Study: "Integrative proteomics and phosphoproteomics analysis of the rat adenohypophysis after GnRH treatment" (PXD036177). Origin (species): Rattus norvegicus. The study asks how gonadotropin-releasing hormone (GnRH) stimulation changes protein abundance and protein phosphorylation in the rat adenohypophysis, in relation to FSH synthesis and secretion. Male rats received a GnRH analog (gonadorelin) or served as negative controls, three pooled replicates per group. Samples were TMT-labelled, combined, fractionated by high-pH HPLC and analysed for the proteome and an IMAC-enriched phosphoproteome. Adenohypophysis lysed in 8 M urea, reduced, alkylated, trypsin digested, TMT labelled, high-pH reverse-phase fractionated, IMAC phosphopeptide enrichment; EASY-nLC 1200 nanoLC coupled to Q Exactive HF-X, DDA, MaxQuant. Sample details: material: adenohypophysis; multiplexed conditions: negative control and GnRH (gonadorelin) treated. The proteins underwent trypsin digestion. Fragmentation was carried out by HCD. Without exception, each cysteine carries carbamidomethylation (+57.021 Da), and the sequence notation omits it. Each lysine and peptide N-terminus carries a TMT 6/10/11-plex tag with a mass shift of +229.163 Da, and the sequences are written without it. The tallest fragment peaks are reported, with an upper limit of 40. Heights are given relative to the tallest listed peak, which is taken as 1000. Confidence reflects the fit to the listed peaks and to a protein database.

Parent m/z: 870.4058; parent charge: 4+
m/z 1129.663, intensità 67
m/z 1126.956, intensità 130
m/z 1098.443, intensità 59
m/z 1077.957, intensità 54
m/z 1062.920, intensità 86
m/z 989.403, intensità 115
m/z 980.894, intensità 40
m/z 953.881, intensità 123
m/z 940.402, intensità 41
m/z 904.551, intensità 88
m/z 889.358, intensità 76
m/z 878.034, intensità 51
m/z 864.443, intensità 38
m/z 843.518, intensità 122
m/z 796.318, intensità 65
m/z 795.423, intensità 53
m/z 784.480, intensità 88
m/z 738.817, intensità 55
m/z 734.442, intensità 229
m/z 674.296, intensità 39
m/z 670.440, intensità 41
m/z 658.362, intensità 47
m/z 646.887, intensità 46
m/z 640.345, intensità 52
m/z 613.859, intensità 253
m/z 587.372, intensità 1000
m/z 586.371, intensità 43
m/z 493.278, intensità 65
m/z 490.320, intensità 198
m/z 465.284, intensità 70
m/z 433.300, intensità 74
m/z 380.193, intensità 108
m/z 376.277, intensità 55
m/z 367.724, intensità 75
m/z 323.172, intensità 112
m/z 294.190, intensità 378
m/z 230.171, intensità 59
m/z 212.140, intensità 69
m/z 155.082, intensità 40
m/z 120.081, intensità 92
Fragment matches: 376.277 y1 +K, 433.300 y2 +G, 490.320 y3 +G, 587.372 y4 +P, 294.190 y4++, 734.442 y5 +F, 367.724 y5++, 904.551 y7 +GL, 1129.663 y9 +PQ, 613.859 y10++ +P, 658.362 b4, 795.423 b5 +H, 674.296 b9++, 738.817 b10++ +E, 889.358 b13++ +DGE, 953.881 b14++ +E, 989.403 b15++ +A, 1062.920 b16++ +M[Oxidation], 1098.443 b17++ +A, 1126.956 b18++ +G, 640.345 b4-H2O, 864.443 b6-H3PO4, 940.402 b15-H3PO4++, 980.894 b15-NH3++, 1077.957 b18-H3PO4++, 155.082 GP internal, 323.172 PPQ internal, 380.193 LEH internal, 493.278 PPQGL internal, 120.081 imm. F, 230.171 intact tag
Likeliest peptide: GELEHS[Phospho]QQEEDGEEAM[Oxidation]AGPPQGLFPGGK
Confidence: fairly confident
PTMs: phosphorylation on S6 and oxidation on M16; Formula: C139[13C]8H227N36[15N]2O55PS; Calculated monoisotopic mass: 3477.5801 Da; Precursor mass error: +4.0 ppm; Protein: Chromogranin-A (Chga, P10354); Taxon: Rattus norvegicus; Neutral mass: 3477.594 Da; Order taken from the database: G1-E4, S6-E9, D11-E13, P20-Q21, G22-L23